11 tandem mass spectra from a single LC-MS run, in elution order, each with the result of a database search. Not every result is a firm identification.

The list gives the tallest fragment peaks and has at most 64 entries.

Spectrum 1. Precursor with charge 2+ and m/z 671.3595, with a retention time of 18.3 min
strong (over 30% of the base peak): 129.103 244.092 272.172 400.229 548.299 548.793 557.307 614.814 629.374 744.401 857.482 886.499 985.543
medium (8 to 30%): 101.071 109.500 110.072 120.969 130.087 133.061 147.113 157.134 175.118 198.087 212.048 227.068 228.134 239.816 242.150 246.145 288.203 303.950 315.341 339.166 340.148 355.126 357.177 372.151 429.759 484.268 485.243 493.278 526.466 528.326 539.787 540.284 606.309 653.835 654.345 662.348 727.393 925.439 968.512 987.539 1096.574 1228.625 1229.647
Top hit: IN(+0.98)QQLDTKQPR (likely, 75%); else INQ(+0.98)QLDTKQPR (long shot, 25%)
The peaks do not settle the modification site.
Measured neutral mass: 1340.704 Da
Peak annotations, assuming the first:
- imm(Q), 101.071
- y1, 175.118
- int QL, 242.150
- int N(+0.98)Q, 244.092
- y2, 272.172
- b3-H2O, 339.166
- b3-NH3, 340.148
- b3, 357.177
- int N(+0.98)QQ, 372.151
- y3, 400.229
- y8-H2O^2+, 484.268
- b4, 485.243
- y8^2+, 493.278
- y4, 528.326
- y9-H2O^2+, 548.299
- y9-NH3^2+, 548.793
- y9^2+, 557.307
- y10-NH3^2+, 606.309
- y10^2+, 614.814
- y5, 629.374
- prec-H2O^2+, 662.348
- y6, 744.401
- y7, 857.482
- y8-NH3, 968.512
- y8, 985.543
- y9-NH3, 1096.574
- y10, 1228.625

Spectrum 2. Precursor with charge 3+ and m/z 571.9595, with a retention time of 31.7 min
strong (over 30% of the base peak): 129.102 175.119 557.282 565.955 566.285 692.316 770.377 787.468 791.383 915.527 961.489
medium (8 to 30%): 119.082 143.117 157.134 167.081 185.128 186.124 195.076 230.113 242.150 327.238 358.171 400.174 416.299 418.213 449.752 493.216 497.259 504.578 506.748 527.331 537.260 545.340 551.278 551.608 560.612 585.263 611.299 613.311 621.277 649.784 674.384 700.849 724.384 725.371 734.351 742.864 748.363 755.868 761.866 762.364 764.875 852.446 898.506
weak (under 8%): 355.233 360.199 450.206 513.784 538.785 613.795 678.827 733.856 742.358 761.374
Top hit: unidentified
Measured neutral mass: 1712.857 Da

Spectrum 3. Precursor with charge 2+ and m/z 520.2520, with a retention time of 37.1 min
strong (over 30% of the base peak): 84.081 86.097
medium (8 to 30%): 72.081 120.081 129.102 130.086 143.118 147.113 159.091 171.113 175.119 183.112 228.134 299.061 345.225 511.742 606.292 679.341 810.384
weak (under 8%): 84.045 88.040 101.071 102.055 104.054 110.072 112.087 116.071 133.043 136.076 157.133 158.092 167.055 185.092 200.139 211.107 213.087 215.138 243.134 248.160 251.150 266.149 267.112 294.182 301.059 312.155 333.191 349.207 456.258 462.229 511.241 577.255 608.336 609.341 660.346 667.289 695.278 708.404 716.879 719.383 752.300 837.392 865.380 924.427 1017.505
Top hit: C(+57.02)NGVLEGIR plus a sodium ion in place of a proton (+21.982 Da), site not determined (long shot, 35%)
Measured neutral mass: 1038.489 Da
Peak annotations:
- imm(V), 72.081
- imm(L/I), 86.097
- imm(R-NH3), 112.087
- a1, 133.043
- y1-NH3, 158.092
- y1, 175.119
- y3, 345.225
- prec-H2O^2+, 511.241
- prec-NH3^2+, 511.742
- b6, 695.278
- y6, 708.404
- b7, 752.300
- a8, 837.392
- b8, 865.380

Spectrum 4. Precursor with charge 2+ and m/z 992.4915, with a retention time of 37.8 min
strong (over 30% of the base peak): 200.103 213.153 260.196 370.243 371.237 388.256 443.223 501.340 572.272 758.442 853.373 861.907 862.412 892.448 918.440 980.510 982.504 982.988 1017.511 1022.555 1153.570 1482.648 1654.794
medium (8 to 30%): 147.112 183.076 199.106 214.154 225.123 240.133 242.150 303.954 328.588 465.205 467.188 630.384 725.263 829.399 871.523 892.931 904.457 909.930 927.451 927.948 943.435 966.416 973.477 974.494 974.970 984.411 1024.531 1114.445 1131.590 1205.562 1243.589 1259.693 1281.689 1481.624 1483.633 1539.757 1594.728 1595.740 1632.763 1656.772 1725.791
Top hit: AQKDEEKMEIQEIQLK, carrying an aluminium ion in place of three protons (+23.958 Da) at an undetermined site (very likely, 90%)
Measured neutral mass: 1982.968 Da
Peak annotations:
- y1, 147.112
- b2-NH3, 183.076
- b2, 200.103
- y2, 260.196
- y3-H2O, 370.243
- y3, 388.256
- b4, 443.223
- y4, 501.340
- b5, 572.272
- y5, 630.384
- b6, 725.263
- y6, 758.442
- b7, 853.373
- y7, 871.523
- y14^2+, 892.931
- b8, 984.411
- y9, 1131.590
- y10, 1259.693
- b12, 1483.633
- y13, 1656.772

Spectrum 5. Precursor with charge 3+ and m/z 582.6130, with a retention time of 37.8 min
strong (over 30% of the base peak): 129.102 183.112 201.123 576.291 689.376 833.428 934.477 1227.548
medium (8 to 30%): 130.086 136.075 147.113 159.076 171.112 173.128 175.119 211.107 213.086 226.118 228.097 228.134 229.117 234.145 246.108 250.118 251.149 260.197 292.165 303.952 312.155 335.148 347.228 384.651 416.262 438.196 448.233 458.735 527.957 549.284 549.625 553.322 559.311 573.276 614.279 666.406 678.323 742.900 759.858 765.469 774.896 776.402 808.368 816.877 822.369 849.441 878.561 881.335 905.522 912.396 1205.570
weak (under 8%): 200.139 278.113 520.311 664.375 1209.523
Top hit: LNYKPQEEYPDLSK and a sodium ion in place of a proton (+21.982 Da), position not fixed by the fragments (very likely, 90%)
Measured neutral mass: 1744.817 Da
Peak annotations:
- y1-H2O, 129.102
- y1-NH3, 130.086
- imm(Y), 136.075
- y1, 147.113
- a2, 200.139
- b2-NH3, 211.107
- b2, 228.134
- y2, 234.145
- y3, 347.228
- y5, 559.311
- y10^2+, 614.279
- y11^2+, 678.323
- y12^2+, 759.858
- y13-NH3^2+, 808.368
- y13^2+, 816.877
- y10, 1227.548

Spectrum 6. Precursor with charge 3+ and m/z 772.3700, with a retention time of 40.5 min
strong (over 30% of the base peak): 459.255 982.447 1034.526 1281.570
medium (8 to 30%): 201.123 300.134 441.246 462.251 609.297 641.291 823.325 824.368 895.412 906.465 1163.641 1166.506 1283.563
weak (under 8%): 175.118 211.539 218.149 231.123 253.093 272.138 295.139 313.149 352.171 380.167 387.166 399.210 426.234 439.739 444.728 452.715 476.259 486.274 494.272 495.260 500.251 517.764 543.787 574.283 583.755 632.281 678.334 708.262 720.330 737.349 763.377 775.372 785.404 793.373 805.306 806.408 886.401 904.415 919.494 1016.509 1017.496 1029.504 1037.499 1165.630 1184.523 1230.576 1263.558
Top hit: DIKHDPSLQPW(+15.99)SASYDPGSAK (likely, 75%)
Measured neutral mass: 2314.088 Da
Peak annotations:
- a2, 201.123
- y2, 218.149
- int HD, 253.093
- int PW(+15.99)-CO, 272.138
- int PW(+15.99), 300.134
- int PGSA, 313.149
- int PW(+15.99)S, 387.166
- int PSLQ, 426.234
- y5-H2O, 441.246
- b8-H2O^2+, 444.728
- y5, 459.255
- b4-H2O, 476.259
- b4, 494.272
- b9^2+, 517.764
- y6, 574.283
- y11-H2O^2+, 583.755
- b5, 609.297
- y12-H2O^2+, 632.281
- y12^2+, 641.291
- y7, 737.349
- b7-H2O, 775.372
- b7, 793.373
- y8, 824.368
- y9, 895.412
- b8, 906.465
- y10, 982.447
- b9-H2O, 1016.509
- b9-NH3, 1017.496
- b9, 1034.526
- y11-H2O, 1166.506
- y11, 1184.523
- y12-H2O, 1263.558
- y12, 1281.570

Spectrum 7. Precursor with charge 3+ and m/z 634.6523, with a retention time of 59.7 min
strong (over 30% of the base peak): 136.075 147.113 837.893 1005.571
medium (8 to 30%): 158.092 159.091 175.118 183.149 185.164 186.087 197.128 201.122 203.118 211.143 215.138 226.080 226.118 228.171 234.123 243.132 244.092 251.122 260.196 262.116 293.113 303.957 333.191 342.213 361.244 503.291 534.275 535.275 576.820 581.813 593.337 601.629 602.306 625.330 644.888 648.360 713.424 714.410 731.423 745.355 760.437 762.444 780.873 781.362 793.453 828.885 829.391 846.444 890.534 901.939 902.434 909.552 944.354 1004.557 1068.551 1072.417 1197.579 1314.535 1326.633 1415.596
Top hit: VKNAYEESLDQLETLK and a sodium ion in place of a proton (+21.982 Da), position not fixed by the fragments (very likely, 90%)
Measured neutral mass: 1900.935 Da
Peak annotations:
- imm(Y), 136.075
- y1, 147.113
- b2-NH3, 211.143
- b2, 228.171
- y2, 260.196
- b3, 342.213
- y3, 361.244
- y15^3+, 601.629
- y6-H2O, 713.424
- y6, 731.423
- y12^2+, 745.355
- y13^2+, 780.873
- y14-H2O^2+, 828.885
- y14-H2O^2+ M+1, 829.391
- y14^2+, 837.893
- y15^2+, 901.939
- y15^2+ M+1, 902.434
- y9, 1068.551
- y11, 1326.633

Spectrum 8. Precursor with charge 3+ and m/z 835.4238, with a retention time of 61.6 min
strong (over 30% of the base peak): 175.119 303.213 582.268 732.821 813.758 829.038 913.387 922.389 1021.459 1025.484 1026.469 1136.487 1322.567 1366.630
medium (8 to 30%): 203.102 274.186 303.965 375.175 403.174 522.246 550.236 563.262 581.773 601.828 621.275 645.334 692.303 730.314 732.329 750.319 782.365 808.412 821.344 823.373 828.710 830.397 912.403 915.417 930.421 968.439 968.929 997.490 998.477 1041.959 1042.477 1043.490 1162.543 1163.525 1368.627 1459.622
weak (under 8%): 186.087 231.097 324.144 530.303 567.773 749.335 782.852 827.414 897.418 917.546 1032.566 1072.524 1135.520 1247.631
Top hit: unidentified
Measured neutral mass: 2503.250 Da

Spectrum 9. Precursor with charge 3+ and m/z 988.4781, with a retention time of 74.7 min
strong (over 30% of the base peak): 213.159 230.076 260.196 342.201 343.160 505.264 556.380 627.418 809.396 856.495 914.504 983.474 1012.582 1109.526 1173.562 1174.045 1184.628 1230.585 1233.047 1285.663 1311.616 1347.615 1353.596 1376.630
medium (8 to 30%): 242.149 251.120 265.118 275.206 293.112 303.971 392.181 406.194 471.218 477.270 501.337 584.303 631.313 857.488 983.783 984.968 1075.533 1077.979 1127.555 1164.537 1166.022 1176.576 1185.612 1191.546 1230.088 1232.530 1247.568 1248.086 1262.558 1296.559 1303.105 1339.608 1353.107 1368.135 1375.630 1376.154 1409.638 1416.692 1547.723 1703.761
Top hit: IVEYLQSYDEITAMTGDGVNDAPALKK, carrying a sodium ion in place of a proton (+21.982 Da) at an undetermined site (very likely, 90%)
Measured neutral mass: 2962.412 Da
Peak annotations:
- b2, 213.159
- int ND, 230.076
- int LQ, 242.149
- int EY-CO, 265.118
- y2, 275.206
- int EY, 293.112
- b3, 342.201
- int VEY, 392.181
- int EYL, 406.194
- a4, 477.270
- b4, 505.264
- y5, 556.380
- y12-NH3^2+, 584.303
- y6, 627.418
- y8, 856.495
- y10, 1012.582
- y21^2+, 1109.526
- y22-H2O^2+, 1164.537
- y22^2+, 1173.562
- y12, 1184.628
- y23^2+, 1230.088
- y23^2+ M+1, 1230.585
- b10, 1262.558
- y13, 1285.663
- y24-NH3^2+, 1303.105
- y24^2+, 1311.616
- b11, 1375.630
- y25^2+, 1376.154
- y14, 1416.692
- b13, 1547.723

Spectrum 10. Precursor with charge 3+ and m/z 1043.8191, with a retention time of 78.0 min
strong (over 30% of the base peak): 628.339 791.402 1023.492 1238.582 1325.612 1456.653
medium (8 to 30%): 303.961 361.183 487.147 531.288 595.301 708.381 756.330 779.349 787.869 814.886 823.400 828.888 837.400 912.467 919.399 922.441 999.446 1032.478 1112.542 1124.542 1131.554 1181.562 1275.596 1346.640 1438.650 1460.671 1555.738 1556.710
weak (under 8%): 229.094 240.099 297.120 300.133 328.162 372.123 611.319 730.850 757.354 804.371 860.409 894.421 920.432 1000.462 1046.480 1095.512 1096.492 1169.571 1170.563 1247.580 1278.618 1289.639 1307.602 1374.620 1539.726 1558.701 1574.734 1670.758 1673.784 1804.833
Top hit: C(+39.99)DIDIRKDLYANNVMSGGTTMYPGIADR (likely, 70%)
Measured neutral mass: 3128.435 Da
Peak annotations:
- int NN, 229.094
- int NNV, 328.162
- y3, 361.183
- b3, 372.123
- b4, 487.147
- y5, 531.288
- y6-NH3, 611.319
- y6, 628.339
- b12^2+, 730.850
- b6, 756.330
- b13-NH3^2+, 779.349
- b13^2+, 787.869
- y7, 791.402
- b14-NH3^2+, 828.888
- b14^2+, 837.400
- b15-NH3^2+, 894.421
- y18-NH3^2+, 919.399
- y8, 922.441
- b8, 999.446
- y19-H2O^2+, 1000.462
- y9, 1023.492
- b9-NH3, 1095.512
- b9, 1112.542
- y10, 1124.542
- y11, 1181.562
- y12, 1238.582
- b10, 1275.596
- y13-H2O, 1307.602
- y13, 1325.612
- b11, 1346.640
- y14-H2O, 1438.650
- y14, 1456.653
- b12, 1460.671
- y15, 1555.738
- b13-H2O, 1556.710
- b13, 1574.734
- b14, 1673.784
- b15, 1804.833

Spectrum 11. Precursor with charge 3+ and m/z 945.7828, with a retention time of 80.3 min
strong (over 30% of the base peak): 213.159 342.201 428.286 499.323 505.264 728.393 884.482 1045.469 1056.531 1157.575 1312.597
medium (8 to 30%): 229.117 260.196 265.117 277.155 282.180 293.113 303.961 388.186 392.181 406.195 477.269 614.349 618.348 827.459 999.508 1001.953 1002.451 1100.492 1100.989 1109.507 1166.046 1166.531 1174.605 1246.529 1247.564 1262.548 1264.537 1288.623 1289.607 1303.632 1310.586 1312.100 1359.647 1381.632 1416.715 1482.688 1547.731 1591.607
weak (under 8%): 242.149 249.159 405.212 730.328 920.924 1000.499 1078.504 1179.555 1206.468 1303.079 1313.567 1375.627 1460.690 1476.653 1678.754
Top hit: no reliable match
Measured neutral mass: 2834.327 Da

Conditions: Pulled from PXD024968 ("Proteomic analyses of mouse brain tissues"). The biological material was derived from Mus musculus. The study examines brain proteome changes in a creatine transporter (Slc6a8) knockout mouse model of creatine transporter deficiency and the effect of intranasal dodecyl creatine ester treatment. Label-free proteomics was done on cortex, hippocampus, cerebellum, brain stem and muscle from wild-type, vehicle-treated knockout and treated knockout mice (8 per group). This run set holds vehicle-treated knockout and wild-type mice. Proteins were digested with trypsin. Instrument = Q Exactive HF; fragmentation = HCD.